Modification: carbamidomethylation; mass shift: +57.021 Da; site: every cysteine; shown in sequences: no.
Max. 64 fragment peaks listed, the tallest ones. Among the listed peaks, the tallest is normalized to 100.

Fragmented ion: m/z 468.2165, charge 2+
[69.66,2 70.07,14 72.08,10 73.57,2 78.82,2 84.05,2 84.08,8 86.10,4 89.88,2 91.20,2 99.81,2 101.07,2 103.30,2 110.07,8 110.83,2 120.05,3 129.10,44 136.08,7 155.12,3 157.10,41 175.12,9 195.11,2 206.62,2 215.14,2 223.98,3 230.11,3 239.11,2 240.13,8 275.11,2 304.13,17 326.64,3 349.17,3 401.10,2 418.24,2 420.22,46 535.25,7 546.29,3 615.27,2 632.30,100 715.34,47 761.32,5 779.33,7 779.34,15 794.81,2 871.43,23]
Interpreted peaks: {"y1": 175.12, "y4": 420.22, "y5": 535.25, "y6": 632.30, "y7": 779.34, "b2": 157.10, "b3": 304.13, "b8": 761.32, "y6-17": 615.27, "y7-64": 715.34, "b3-64": 240.13, "a2": 129.10, "immonium P": 70.07, "immonium V": 72.08}
Best hit: GVM[Oxidation]PDGTSR
Estimated confidence: firm
Chemical formula: C36H62N12O15S
Calculated monoisotopic mass: 934.4178 Da
Mass error: +0.7 ppm
Backbone bonds with an ion: 5 of 8
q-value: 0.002
Protein match: S-(hydroxymethyl)glutathione dehydrogenase (BJF96_g2652, A0A2J8FS23)
Protein positions: 124-132
Organism: Verticillium dahliae
Precursor neutral mass: 934.418 Da

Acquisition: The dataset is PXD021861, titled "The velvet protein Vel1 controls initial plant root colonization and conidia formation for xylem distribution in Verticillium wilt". Taxonomy: Verticillium dahliae JR2. Recorded for this sample: strain: JR2; material: mycelium; medium: potato dextrose medium; time: 72 h growth; extract: GFP-Trap affinity pull-down. Digest: trypsin. The mass spectrometer used for acquisition was Q Exactive HF. Peaks come from MaxQuant's processed lists, in which most multiply charged fragments are given as 1+.